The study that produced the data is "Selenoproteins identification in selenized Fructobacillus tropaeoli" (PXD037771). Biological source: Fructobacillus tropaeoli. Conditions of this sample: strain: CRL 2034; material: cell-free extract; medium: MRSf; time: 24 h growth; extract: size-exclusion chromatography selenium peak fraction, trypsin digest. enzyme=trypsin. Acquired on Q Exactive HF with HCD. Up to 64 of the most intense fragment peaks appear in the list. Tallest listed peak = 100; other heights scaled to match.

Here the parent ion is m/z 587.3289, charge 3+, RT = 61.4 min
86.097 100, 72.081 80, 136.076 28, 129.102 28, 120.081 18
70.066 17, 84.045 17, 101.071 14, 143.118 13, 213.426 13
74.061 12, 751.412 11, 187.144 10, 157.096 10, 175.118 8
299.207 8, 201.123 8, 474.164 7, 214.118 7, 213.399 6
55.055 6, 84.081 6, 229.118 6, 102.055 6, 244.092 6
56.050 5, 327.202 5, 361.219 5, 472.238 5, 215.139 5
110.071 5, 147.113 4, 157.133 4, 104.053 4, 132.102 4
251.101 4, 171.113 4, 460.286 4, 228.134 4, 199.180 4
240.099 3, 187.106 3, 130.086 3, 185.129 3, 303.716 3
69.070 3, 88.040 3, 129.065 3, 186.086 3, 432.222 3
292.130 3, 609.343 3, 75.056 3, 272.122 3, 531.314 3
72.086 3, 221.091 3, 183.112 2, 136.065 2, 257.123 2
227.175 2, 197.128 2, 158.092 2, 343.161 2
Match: GVGIIDVQQVYGAVSVR
Est. probability: 90%
PTMs: none
Elemental formula: C78H130N22O24
Precursor mass error: +1.2 ppm
Cleavages seen: 7 of 16
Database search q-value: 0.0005
Protein's organism: Fructobacillus tropaeoli
Measured neutral mass: 1758.965 Da
Ion assignments:
86.097 100 = L/I immonium, 72.081 80 = V immonium, 136.076 28 = Y immonium, 129.102 28 = a2, 120.081 18 = n/a
70.066 17 = n/a, 84.045 17 = Q-NH3 immonium, 101.071 14 = Q immonium, 143.118 13 = GI-CO internal, 213.426 13 = n/a
74.061 12 = n/a, 751.412 11 = y7, 187.144 10 = n/a, 157.096 10 = b2, 175.118 8 = y1
299.207 8 = a4, 201.123 8 = ID-CO internal, 474.164 7 = n/a, 214.118 7 = b3, 213.399 6 = n/a
55.055 6 = n/a, 84.081 6 = n/a, 229.118 6 = ID internal, 102.055 6 = n/a, 244.092 6 = n/a
56.050 5 = n/a, 327.202 5 = b4, 361.219 5 = y3, 472.238 5 = n/a, 215.139 5 = n/a
110.071 5 = n/a, 147.113 4 = n/a, 157.133 4 = n/a, 104.053 4 = n/a, 132.102 4 = n/a
251.101 4 = n/a, 171.113 4 = GI internal, 460.286 4 = y4, 228.134 4 = VQ internal, 199.180 4 = II-CO internal
240.099 3 = n/a, 187.106 3 = VS internal, 130.086 3 = n/a, 185.129 3 = n/a, 303.716 3 = n/a
69.070 3 = n/a, 88.040 3 = D immonium, 129.065 3 = GA internal, 186.086 3 = n/a, 432.222 3 = n/a
292.130 3 = YGA internal, 609.343 3 = n/a, 75.056 3 = n/a, 272.122 3 = n/a, 531.314 3 = n/a
72.086 3 = n/a, 221.091 3 = YG internal, 183.112 2 = n/a, 136.065 2 = n/a, 257.123 2 = QQ internal
227.175 2 = II internal, 197.128 2 = n/a, 158.092 2 = y1-NH3, 343.161 2 = DVQ internal